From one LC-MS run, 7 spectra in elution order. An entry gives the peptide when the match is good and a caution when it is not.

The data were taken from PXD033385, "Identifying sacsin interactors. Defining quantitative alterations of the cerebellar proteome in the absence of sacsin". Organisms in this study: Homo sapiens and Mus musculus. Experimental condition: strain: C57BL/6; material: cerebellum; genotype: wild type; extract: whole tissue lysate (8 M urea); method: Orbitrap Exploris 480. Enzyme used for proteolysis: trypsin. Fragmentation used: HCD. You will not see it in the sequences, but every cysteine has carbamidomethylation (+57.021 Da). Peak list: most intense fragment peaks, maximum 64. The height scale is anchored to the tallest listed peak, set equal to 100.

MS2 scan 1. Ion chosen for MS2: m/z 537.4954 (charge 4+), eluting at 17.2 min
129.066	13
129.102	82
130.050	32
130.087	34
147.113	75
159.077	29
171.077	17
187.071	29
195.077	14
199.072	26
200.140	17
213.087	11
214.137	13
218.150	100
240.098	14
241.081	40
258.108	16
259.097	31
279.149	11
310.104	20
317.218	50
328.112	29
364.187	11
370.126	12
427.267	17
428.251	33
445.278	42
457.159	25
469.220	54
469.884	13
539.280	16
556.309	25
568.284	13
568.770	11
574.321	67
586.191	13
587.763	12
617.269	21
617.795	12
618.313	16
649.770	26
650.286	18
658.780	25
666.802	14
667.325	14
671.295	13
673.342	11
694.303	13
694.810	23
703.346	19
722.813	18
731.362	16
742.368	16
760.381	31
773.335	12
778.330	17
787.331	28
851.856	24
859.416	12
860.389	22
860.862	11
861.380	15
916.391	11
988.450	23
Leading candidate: ES[Dehydrated]EEEEKKEESAGEEQVAK
Confidence: very low, 15%
Not ruled out: ESEEEEKKEES[Dehydrated]AGEEQVAK, very low, 15%; ESE[Dehydrated]EEEKKEESAGEEQVAK, very low, 15%; E[Dehydrated]SEEEEKKEESAGEEQVAK, very low, 10%
Positional isomers that this scan does not fully resolve.
Assignments under the best match: 147.113 is y1, 218.150 is y2, 317.218 is y3, 445.278 is y4, 574.321 is y5, 760.381 is y7, 199.072 is b2, 328.112 is b3, 457.159 is b4, 586.191 is b5, 658.780 is b11^2+, 694.303 is b12^2+, 722.813 is b13^2+, 787.331 is b14^2+, 851.856 is b15^2+, 129.102 is y1-18, 130.087 is y1-17, 200.140 is y2-18, 427.267 is y4-18, 428.251 is y4-17, 556.309 is y5-18, 279.149 is y5-17^2+, 742.368 is y7-18, 310.104 is b3-18, 649.770 is b11-18^2+, 778.330 is b14-18^2+, 171.077 is a2, 129.066 is int. AG, 159.077 is int. SA, 187.071 is int. GE, 240.098 is int. EQ-18, 258.108 is int. EQ

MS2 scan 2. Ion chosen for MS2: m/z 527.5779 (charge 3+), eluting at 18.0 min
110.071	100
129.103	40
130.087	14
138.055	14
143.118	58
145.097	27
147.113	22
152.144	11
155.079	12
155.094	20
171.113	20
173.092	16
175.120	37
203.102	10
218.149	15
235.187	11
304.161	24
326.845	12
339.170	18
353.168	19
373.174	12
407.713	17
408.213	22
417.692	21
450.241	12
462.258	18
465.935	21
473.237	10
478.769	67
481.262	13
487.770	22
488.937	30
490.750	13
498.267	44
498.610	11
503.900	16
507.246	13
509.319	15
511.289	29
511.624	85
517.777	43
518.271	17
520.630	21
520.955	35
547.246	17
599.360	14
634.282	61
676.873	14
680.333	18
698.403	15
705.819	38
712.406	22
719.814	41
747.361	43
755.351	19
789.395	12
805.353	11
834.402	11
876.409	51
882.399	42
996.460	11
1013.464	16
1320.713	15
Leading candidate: AVT[Dehydrated]EQGHELSNEER
Confidence: moderate, 65%
Not ruled out: AVTE[Dehydrated]QGHELSNEER, very low, 20%
Positional isomers that this scan does not fully resolve.
Assignments under the best match: 175.120 is y1, 304.161 is y2, 547.246 is y4, 634.282 is y5, 747.361 is y6, 876.409 is y7, 1013.464 is y8, 507.246 is y8^2+, 705.819 is y12^2+, 755.351 is y13^2+, 503.900 is y13^3+, 171.113 is b2, 353.168 is b7^2+, 417.692 is b8^2+, 143.118 is a2, 110.071 is imm(H)

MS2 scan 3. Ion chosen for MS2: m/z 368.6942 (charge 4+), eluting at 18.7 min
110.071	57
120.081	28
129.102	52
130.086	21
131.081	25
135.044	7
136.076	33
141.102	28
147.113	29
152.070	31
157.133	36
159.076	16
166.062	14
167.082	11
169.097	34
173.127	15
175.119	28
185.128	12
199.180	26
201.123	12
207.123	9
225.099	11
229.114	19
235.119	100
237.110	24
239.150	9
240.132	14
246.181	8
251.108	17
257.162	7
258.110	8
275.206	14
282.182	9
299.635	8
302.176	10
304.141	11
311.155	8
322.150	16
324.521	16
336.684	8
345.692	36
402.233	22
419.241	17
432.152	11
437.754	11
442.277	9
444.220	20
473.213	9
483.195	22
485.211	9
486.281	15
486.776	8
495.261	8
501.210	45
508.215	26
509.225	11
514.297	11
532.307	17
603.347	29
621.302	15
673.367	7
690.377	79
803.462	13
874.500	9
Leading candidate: unidentified

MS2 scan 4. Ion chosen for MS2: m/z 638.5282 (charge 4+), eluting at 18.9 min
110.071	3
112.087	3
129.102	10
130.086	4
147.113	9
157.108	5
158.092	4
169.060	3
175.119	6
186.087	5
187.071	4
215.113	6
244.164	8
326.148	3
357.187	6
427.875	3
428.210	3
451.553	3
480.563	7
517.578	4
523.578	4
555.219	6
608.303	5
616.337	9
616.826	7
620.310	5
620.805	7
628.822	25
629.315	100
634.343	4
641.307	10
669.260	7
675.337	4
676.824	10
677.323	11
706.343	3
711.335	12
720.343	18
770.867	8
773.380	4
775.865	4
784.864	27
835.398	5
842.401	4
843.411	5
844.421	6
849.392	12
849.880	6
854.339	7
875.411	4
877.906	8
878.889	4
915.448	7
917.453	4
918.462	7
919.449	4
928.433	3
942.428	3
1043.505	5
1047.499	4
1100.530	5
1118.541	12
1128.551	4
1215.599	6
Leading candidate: TRWLHSGRGDDASEEGQNGSS[Phospho]PK
Confidence: moderate, 70%
Not ruled out: TRWLHSGRGDDASEEGQNGS[Phospho]SPK, very low, 20%
Positional isomers that this scan does not fully resolve.
Assignments under the best match: 147.113 is y1, 244.164 is y2, 555.219 is y5, 669.260 is y6, 854.339 is y8, 641.307 is b11^2+, 427.875 is b11^3+, 676.824 is b12^2+, 451.553 is b12^3+, 720.343 is b13^2+, 480.563 is b13^3+, 784.864 is b14^2+, 523.578 is b14^3+, 849.392 is b15^2+, 129.102 is y1-18, 130.086 is y1-17, 711.335 is b13-18^2+, 775.865 is b14-18^2+, 110.071 is imm(H), 112.087 is imm(R-17), 428.210 is b11^3+ 13C, 677.323 is b12^2+ 13C

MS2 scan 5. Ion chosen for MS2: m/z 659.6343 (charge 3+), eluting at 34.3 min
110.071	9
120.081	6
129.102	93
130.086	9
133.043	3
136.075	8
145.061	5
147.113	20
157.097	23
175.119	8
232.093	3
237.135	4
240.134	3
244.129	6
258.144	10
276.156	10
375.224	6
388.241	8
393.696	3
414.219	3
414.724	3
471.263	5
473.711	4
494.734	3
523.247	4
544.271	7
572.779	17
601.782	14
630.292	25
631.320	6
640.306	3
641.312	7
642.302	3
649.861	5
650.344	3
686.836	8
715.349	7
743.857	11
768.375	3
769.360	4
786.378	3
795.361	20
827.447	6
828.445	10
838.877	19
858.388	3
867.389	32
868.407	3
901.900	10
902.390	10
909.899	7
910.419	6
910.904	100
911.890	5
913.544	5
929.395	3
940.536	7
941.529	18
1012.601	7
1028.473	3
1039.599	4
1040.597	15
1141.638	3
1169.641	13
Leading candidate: VSGSCNIDVVCPEGDGRR
Confidence: moderate, 70%
Not ruled out: VGSSCNIDVVCPEGDGRR, very low, 30%
The peaks leave doubt about the order of one residue pair.
Assignments under the best match: 175.119 is y1, 388.241 is y3, 786.378 is y7, 393.696 is y7^2+, 473.711 is y8^2+, 523.247 is y9^2+, 572.779 is y10^2+, 630.292 is y11^2+, 686.836 is y12^2+, 743.857 is y13^2+, 867.389 is y15^2+, 244.129 is b3, 901.900 is b17^2+, 768.375 is y7-18, 769.360 is y7-17, 929.395 is y8-17, 858.388 is y15-18^2+, 232.093 is int. SGS, 133.043 is imm(C(cam))

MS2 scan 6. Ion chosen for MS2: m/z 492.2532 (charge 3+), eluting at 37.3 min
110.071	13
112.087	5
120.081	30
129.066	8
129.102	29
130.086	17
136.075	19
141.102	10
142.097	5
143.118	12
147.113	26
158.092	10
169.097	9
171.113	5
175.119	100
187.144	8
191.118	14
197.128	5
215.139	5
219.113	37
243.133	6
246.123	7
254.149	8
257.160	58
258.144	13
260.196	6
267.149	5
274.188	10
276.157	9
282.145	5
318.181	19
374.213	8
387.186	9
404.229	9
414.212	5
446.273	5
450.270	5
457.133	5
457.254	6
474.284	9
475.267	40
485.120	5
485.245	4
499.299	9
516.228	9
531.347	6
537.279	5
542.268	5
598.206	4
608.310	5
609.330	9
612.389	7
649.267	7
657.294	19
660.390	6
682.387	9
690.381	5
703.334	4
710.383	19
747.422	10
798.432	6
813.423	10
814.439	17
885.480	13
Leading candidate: [Carbamyl]-RDVAGDASESALLK
Confidence: moderate, 80%
Assignments: 147.113 is y1, 260.196 is y2, 187.144 is y3^2+, 531.347 is y5, 660.390 is y6, 747.422 is y7, 374.213 is y7^2+, 414.212 is b3, 485.245 is b4, 542.268 is b5, 657.294 is b6, 516.228 is b10^2+, 129.102 is y1-18, 130.086 is y1-17, 457.254 is a4, 112.087 is imm(R-17)

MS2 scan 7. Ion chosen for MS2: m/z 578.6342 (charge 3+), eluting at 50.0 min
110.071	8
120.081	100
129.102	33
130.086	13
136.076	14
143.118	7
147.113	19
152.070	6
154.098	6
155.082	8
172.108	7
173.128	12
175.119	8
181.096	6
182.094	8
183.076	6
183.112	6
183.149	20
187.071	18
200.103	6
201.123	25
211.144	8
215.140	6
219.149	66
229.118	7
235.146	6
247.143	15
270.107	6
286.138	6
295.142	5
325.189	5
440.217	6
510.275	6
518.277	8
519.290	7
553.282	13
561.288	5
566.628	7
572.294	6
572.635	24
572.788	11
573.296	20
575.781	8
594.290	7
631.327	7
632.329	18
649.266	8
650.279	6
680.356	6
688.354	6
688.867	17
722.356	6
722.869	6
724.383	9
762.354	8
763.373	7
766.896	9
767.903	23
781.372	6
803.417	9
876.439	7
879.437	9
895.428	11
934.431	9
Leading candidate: QASALIDRP[Oxidation]APFFER
Confidence: very low, 35%
Not ruled out: QASALIDRPAP[Oxidation]FFER, very low, 35%
Positional isomers that this scan does not fully resolve.
Assignments under the best match: 175.119 is y1, 879.437 is y7, 440.217 is y7^2+, 518.277 is y8^2+, 575.781 is y9^2+, 632.329 is y10^2+, 688.867 is y11^2+, 724.383 is y12^2+, 767.903 is y13^2+, 803.417 is y14^2+, 200.103 is b2, 680.356 is y11-17^2+, 182.094 is b2-18, 183.076 is b2-17, 270.107 is b3-17, 172.108 is a2, 572.635 is precursor-18^3+, 120.081 is imm(F)